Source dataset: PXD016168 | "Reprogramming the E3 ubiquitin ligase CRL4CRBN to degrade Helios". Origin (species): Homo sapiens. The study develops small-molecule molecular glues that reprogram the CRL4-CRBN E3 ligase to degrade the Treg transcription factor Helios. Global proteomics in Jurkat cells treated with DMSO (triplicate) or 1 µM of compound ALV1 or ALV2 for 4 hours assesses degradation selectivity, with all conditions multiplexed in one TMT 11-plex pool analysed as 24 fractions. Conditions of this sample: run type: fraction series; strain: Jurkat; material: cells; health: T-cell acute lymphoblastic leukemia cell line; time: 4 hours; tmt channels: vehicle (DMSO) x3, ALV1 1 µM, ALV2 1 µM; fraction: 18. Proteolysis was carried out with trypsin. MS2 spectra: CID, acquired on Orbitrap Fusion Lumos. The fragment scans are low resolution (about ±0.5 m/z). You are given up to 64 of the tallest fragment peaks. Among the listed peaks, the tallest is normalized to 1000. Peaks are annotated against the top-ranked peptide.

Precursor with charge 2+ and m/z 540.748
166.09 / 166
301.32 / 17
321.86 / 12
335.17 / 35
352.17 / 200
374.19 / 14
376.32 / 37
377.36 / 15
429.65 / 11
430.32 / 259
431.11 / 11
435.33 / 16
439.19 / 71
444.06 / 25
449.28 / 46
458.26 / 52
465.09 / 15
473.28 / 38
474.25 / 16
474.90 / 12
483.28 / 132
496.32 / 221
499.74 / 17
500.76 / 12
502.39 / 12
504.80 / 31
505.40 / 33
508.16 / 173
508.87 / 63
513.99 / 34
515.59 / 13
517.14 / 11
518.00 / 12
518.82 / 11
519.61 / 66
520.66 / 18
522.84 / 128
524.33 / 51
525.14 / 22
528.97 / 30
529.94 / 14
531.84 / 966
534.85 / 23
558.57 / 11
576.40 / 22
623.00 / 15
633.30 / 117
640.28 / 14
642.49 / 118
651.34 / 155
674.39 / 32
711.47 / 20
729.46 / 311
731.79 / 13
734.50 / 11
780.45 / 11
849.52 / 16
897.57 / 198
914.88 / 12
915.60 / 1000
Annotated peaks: 166.09 (y1 +M(+15.99)), 352.17 (y2 +W), 439.19 (y3 +S), 651.34 (y5 +PD), 430.32 (b2 +(+229.16)-AE), 642.49 (b4 +PD), 729.46 (b5 +S), 915.60 (b6 +W), 335.17 (y2-NH3), 633.30 (y5-H2O), 897.57 (b6-H2O), 531.84 (p-H2O^2)
Proposed peptide: (+229.16)-AEPDSWM(+15.99) - almost certain
Explained intensity: 69%
Taxon: Homo sapiens